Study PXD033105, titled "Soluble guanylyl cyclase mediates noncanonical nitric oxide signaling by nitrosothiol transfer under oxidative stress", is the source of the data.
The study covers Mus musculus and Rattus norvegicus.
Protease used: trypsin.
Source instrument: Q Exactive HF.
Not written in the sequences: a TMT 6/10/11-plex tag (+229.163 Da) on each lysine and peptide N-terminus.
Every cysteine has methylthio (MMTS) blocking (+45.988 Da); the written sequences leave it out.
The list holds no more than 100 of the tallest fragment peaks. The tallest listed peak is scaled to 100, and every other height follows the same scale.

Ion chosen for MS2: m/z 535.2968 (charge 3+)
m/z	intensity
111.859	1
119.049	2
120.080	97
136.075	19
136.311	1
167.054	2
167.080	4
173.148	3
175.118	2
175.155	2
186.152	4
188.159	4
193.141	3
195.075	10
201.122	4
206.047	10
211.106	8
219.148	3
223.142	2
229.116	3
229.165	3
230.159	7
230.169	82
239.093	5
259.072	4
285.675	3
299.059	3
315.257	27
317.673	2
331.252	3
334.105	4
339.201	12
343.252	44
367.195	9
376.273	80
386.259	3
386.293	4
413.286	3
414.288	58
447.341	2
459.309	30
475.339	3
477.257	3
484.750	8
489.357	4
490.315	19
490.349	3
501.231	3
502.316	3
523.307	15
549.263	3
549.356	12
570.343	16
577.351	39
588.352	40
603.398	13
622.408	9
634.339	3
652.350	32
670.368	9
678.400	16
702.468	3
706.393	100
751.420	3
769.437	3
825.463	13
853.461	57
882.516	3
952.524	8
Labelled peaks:
- 706.39: b4
- 120.08: imm(F)
- 230.17: cleaved tag
- 376.27: y1
- 414.29: b2
- 853.46: b5
- 343.25: b1
- 588.35: y3-64
- 577.35: b3
- 652.35: y3
- 459.31: y2-64
- 315.26: a1
- 136.08: imm(Y)
- 678.40: a4
- 523.31: y2
- 825.46: a5
- 549.36: a3
- 211.11: int(VE-18)
- 952.52: b6
- 386.29: a2
- 201.12: int(VE-28)
- 634.34: y3-18
- 229.12: int(VE)
- 751.42: y4
- 317.67: y3-18^2+
Candidates, best first:
1) IAYEFVEM[Oxidation]K, probability 0.99
Chemical formula: C69[13C]8H120N12[15N]2O20S; Calculated mass: 1602.8733 Da; Mass error: -3.0 ppm; Matched intensity: 78%; Backbone bonds with an ion: 8 of 8; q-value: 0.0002; Precursor neutral mass: 1602.869 Da; Residues the ladder does not order: none